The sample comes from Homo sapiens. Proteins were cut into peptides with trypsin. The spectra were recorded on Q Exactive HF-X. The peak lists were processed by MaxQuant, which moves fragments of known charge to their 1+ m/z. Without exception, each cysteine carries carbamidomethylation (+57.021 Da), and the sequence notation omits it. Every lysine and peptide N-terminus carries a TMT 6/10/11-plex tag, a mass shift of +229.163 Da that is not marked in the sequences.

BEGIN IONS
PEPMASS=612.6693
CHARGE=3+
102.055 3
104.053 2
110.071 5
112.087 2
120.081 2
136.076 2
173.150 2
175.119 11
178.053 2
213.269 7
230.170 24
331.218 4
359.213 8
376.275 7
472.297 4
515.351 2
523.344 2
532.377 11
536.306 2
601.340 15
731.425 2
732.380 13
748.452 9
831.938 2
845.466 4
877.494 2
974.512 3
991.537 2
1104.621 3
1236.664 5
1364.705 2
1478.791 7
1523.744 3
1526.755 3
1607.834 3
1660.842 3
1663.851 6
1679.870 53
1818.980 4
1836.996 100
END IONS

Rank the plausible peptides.
EIEMINESEKR
Estimated probability: 0.99
Other contenders: none close

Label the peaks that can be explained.
175.12 y1 | 532.38 y2 | 748.45 y4 | 877.49 y5 | 991.54 y6 | 1104.62 y7 | 1364.71 y9 | 359.21 b1 | 472.30 b2 | 601.34 b3 | 732.38 b4 | 845.47 b5 | 515.35 y2-NH3 | 731.43 y4-NH3 | 974.51 y6-NH3 | 102.06 Imm-E | 104.05 Imm-M | 112.09 Imm-R-NH3 | 230.17 intact tag

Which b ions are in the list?
b1, b2, b3, b4 and b5.

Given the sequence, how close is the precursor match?
The theoretical value, m/z 612.6694, yields a relative error of -0.2 ppm.

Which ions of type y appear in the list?
y1, y2, y4, y5, y6, y7 and y9.

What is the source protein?
Phosphatidylinositol 3-kinase catalytic subunit type 3 (PIK3C3, Q8NEB9), residues 200 to 210.